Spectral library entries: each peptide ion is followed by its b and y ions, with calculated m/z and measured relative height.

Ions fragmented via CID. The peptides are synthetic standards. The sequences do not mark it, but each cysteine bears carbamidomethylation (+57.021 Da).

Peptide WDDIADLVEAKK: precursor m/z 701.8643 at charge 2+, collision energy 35
275.208 2 y2
302.114 10 b2
344.224 6 y6++
346.245 9 y3
417.140 35 b3
437.256 2 y8++
475.287 18 y4
493.798 7 y9++
530.225 11 b4
551.311 58 y10++
574.356 17 y5
601.262 9 b5
608.825 17 y11++
628.812 3 b11++
687.440 46 y6
716.289 13 b6
802.467 43 y7
829.373 6 b7
873.504 100 y8
928.441 7 b8
986.588 24 y9
1057.484 8 b9
1101.615 33 y10
1128.521 5 b10
1216.642 10 y11
1256.616 7 b11

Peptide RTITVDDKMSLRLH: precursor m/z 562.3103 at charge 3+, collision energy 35
213.135 1 y3++
269.161 3 y2
313.193 1 y5++
371.240 8 b3
378.713 17 y6++
401.209 2 b7++
425.262 9 y3
442.760 38 y7++
465.256 3 b8++
472.288 12 b4
500.274 70 y8++
530.776 20 b9++
538.346 18 y4
571.356 16 b5
574.292 3 b10++
607.322 3 y10++
625.378 75 y5
630.834 2 b11++
657.845 2 y11++
686.383 100 b6
708.885 21 b12++
714.387 3 y12++
756.419 76 y6
764.911 11 y13++
765.427 61 b13++
801.410 50 b7
929.505 15 b8

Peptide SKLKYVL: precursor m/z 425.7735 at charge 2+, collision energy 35
132.102 12 y1
216.134 31 b2
231.170 7 y2
329.218 11 b3
360.226 70 b6++
382.257 11 y6++
394.234 9 y3
457.313 13 b4
522.329 18 y4
620.377 8 b5
635.413 100 y5
719.445 52 b6

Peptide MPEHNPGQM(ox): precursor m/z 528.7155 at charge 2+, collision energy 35
166.053 31 y1
229.101 2 b2
294.112 12 y2
351.133 4 y3
358.143 5 b3
382.163 3 b7++
414.669 5 y7++
446.193 25 b8++
448.186 100 y4
463.195 60 y8++
495.202 20 b4
562.229 17 y5
609.245 83 b5
699.288 5 y6
706.298 6 b6
763.319 20 b7
828.331 8 y7
891.378 75 b8
925.383 21 y8

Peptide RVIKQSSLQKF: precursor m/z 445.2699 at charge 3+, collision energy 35
147.594 8 y2++
166.086 28 y1
185.134 3 b3++
211.624 3 y3++
249.182 3 b4++
256.177 6 b2
268.166 3 y4++
294.181 23 y2
313.211 15 b5++
356.727 18 b6++
369.261 66 b3
400.243 11 b7++
419.227 14 y7++
422.240 23 y3
456.785 9 b8++
483.274 2 y8++
497.356 94 b4
520.814 29 b9++
535.324 12 y4
539.816 11 y9++
584.862 100 b10++
589.351 5 y10++
622.356 17 y5
625.414 11 b5
709.388 37 y6
712.446 3 b6
837.446 3 y7
912.562 5 b8
1040.621 5 b9

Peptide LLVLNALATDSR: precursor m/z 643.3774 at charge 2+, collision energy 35
227.175 31 b2
262.151 27 y2
326.244 35 b3
377.178 22 y3
439.328 17 b4
478.226 62 y4
480.759 3 y9++
530.293 29 y10++
549.263 100 y5
553.371 14 b5
586.835 5 y11++
624.408 32 b6
662.347 75 y6
733.384 44 y7
737.492 25 b7
808.529 23 b8
847.427 95 y8
909.577 12 b9
960.511 71 y9
1024.604 16 b10
1059.579 57 y10
1111.636 2 b11

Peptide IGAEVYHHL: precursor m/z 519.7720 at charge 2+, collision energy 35
171.113 10 b2
242.150 9 b3
269.161 19 y2
334.679 3 y5++
371.193 15 b4
399.201 6 y6++
406.220 20 y3
434.719 52 y7++
454.225 31 b8++
463.230 100 y8++
470.261 11 b5
569.283 55 y4
633.324 4 b6
668.352 44 y5
770.383 9 b7
797.394 22 y6
868.431 14 y7
907.442 5 b8
925.453 23 y8

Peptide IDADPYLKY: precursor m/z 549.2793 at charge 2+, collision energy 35
182.081 19 y1
229.118 42 b2
293.665 3 y4++
300.155 11 b3
310.176 34 y2
342.192 4 y5++
415.182 54 b4
423.260 7 y3
435.224 1 y7++
458.742 19 b8++
492.737 2 y8++
512.235 2 b5
586.324 3 y4
675.298 8 b6
683.376 100 y5
788.383 54 b7
798.403 25 y6
869.440 72 y7
916.477 30 b8
984.467 15 y8

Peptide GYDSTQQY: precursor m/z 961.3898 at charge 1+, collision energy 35
310.140 5 y2
336.119 3 b3
423.151 4 b4
438.198 12 y3
524.199 12 b5
539.246 9 y4
626.278 8 y5
652.257 46 b6
741.305 21 y6
780.316 100 b7
904.368 2 y7

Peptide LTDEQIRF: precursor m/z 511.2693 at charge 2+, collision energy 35
166.086 5 y1
215.139 28 b2
322.187 53 y2
330.166 6 b3
404.203 4 y6++
428.730 51 b7++
435.271 22 y3
454.727 9 y7++
459.209 14 b4
563.330 18 y4
587.267 11 b5
692.373 16 y5
700.351 20 b6
807.400 100 y6
856.452 17 b7
908.447 14 y7

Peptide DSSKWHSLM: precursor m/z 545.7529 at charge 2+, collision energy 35
203.066 11 b2
244.120 3 y4++
263.142 19 y2
290.098 2 b3
350.174 7 y3
371.169 20 b6++
401.207 6 y6++
414.685 78 b7++
418.193 7 b4
444.723 61 y7++
471.227 86 b8++
487.233 22 y4
488.239 100 y8++
604.273 11 b5
673.313 29 y5
741.331 60 b6
801.408 15 y6
828.363 39 b7
888.440 20 y7
941.448 15 b8

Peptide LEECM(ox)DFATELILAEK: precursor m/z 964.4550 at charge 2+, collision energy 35
460.277 100 y4
573.361 33 y5
686.445 33 y6
778.870 67 y13++
794.270 67 b6
815.487 67 y7
843.392 67 y14++
916.535 100 y8
941.338 67 b7
987.572 100 y9
1113.423 33 b9
1134.641 67 y10
1249.667 67 y11
1355.549 67 b11
1396.703 33 y12
1468.633 67 b12

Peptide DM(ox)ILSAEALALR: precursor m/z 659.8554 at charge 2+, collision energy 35
263.070 27 b2
288.203 13 y2
359.240 37 y3
376.154 46 b3
472.324 19 y4
489.238 36 b4
528.824 1 y10++
543.361 19 y5
576.270 14 b5
602.342 3 y11++
647.307 8 b6
672.404 28 y6
743.441 33 y7
776.349 9 b7
830.473 100 y8
847.387 12 b8
943.557 59 y9
960.471 27 b9
1031.508 17 b10
1056.641 28 y10
1144.592 11 b11